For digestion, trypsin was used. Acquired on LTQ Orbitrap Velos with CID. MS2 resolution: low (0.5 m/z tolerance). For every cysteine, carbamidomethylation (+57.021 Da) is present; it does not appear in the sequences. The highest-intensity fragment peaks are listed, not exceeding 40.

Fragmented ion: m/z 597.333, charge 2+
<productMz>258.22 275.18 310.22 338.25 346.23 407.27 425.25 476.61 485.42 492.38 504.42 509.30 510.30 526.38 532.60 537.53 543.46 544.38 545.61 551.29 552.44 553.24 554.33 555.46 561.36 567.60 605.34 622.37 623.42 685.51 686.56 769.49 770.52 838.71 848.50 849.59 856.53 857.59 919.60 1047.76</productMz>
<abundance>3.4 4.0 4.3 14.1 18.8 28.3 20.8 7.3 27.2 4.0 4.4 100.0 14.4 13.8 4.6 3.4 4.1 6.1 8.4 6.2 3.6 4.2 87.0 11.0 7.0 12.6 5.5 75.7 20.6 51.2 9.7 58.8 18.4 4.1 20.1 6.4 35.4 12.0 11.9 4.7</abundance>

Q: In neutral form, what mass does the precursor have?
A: The m/z less the proton mass (1.00728), all multiplied by 2, is 1192.651 Da.

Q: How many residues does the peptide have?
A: 10 residues.

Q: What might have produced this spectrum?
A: (pyro)-QILSFLYAQK
Certainty: high, 99%

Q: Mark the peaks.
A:
258.22 → y2-NH3
275.18 → y2
310.22 → a3
338.25 → b3
346.23 → y3
407.27 → b4-H2O
425.25 → b4
485.42 → y8++
492.38 → y4-NH3
509.30 → y4
510.30 → y4 isotope
544.38 → a5
554.33 → b5-H2O
555.46 → b5-H2O isotope
605.34 → y5-NH3
622.37 → y5
623.42 → y5 isotope
685.51 → b6
686.56 → b6 isotope
769.49 → y6
770.52 → y6 isotope
848.50 → b7
849.59 → b7 isotope
856.53 → y7
857.59 → y7 isotope
919.60 → b8
1047.76 → b9

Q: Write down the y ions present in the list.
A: y2, y3, y4, y5, y6, y7 and y8.

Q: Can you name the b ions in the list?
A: b3, b4, b6, b7, b8 and b9.

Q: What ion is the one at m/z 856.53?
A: m/z 856.53 = y7; the last 7 residues (SFLYAQK), charge 1+.